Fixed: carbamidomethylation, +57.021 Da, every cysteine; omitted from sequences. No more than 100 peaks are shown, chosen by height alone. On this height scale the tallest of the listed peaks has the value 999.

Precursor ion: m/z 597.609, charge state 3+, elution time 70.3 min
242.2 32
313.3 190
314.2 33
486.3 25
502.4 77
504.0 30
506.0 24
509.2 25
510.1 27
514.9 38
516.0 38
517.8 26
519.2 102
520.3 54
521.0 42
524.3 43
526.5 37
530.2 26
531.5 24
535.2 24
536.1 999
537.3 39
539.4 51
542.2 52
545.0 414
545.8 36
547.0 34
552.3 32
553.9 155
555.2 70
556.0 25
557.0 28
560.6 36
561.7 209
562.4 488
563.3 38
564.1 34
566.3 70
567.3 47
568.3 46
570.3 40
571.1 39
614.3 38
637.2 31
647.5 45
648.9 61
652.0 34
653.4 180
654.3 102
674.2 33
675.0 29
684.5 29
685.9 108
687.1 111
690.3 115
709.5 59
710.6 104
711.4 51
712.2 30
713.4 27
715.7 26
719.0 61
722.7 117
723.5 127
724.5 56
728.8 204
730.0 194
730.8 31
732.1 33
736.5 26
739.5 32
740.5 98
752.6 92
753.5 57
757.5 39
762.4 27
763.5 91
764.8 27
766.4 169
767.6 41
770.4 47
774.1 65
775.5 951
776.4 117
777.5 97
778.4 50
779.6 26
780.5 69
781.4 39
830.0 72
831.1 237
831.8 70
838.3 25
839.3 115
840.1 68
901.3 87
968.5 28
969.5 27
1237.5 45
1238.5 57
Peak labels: 242.2 b2 | 313.3 y2 | 486.3 b4 | 614.3 y4 | 653.4 y9 2+ | 710.6 y10 2+ | 763.5 b6 | 766.4 y11-H2O 2+ | 775.5 y11 2+ | 839.3 y12 2+
Top candidate: IQEDYNDK(+8.01)YWDQR(+10.01)
How sure: 99%
Calculated mass: 1789.8026 Da | Share of listed intensity explained: 21% | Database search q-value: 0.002 | Order not shown by the fragments: Y5-N6, D7-Y9, W10-D11, Q12-R13

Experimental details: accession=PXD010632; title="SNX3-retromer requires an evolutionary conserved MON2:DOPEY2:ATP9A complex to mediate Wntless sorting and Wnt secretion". Organism: Homo sapiens. The sample: strain: RPE-1; material: cell lysate; extract: GFP nanotrap immunoprecipitation; silac channels: GFP (light), GFP-SNX3 (medium), GFP-SNX12 (heavy). The protein sample was treated with trypsin for digestion. Spectra were acquired by CID fragmentation; the instrument was LTQ Orbitrap Velos. Low-resolution MS/MS; allow 0.5 m/z on fragment masses.